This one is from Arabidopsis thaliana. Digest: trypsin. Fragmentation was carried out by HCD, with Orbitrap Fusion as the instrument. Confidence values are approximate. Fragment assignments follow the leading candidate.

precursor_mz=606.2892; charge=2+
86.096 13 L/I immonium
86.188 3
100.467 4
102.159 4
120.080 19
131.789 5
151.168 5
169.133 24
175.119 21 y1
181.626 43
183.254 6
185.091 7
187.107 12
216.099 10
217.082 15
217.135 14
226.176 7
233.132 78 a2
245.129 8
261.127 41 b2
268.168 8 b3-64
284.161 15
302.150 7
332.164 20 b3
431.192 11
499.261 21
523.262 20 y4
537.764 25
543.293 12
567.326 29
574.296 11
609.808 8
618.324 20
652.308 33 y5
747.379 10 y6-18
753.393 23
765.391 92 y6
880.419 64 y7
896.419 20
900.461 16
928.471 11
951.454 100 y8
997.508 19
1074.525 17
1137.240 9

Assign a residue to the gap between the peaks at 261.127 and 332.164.
Spacing 71.037 -> alanine (A), residue mass 71.037.

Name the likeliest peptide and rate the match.
M(ox)LADLENYAR
Assignment confidence: very strong, 99%